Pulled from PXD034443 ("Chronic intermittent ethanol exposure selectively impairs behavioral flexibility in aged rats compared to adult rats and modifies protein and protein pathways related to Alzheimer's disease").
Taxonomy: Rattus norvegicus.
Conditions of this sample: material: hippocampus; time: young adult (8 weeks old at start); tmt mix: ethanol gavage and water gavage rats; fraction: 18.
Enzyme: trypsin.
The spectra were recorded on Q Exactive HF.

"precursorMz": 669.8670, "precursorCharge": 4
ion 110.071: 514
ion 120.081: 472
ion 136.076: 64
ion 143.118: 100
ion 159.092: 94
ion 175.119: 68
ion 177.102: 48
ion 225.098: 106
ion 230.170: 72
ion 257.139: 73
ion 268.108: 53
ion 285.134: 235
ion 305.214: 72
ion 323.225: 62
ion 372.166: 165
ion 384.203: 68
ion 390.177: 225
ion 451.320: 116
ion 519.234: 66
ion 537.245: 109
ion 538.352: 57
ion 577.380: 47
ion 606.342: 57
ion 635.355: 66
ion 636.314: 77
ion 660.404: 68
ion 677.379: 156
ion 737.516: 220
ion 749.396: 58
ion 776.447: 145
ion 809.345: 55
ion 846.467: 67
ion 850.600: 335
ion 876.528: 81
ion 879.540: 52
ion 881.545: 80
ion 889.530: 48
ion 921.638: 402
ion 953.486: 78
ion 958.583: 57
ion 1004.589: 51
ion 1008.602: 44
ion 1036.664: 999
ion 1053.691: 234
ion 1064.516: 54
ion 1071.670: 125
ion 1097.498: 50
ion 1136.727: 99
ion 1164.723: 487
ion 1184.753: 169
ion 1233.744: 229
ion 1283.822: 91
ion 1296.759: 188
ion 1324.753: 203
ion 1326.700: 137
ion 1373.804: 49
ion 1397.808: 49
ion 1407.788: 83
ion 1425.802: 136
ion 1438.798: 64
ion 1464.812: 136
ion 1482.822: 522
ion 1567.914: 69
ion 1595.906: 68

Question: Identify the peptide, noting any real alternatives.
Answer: [TMTpro]-K[TMTpro]LADQC[Carbamidomethyl]TGLQGFLVFHSF
How sure: firm, 99%

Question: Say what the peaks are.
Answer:
1036.664 b4
1482.822 b8
110.071 Imm-H
1164.723 b5
120.081 Imm-F
921.638 b3
850.600 b2
285.134 internal-FH
390.177 y3
737.516 b1
1324.753 b6
1296.759 a6
372.166 y3-18
1425.802 b7
1464.812 b8-18
537.245 y4
225.098 internal-HS
1136.727 a5
1407.788 b7-18
953.486 y8
636.314 y5
257.139 internal-FH-28
305.214 intact tag
1567.914 a9
1595.906 b9
384.203 internal-VFH
519.234 y4-18
749.396 y6
1064.516 y9-17
1397.808 a7

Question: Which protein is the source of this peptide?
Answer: Tubulin alpha-1A chain (Tuba1a, P68370), residues 124 to 141 (other genes whose proteins hold it: 3).

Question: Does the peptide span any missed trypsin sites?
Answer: Yes, 1: after K1.

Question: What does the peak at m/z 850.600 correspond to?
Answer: m/z 850.600 represents b2, namely the first 2 residues (KL), charge 1+.

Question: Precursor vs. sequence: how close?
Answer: The calculated m/z equals 669.8670; accordingly, the error equals -0.1 ppm.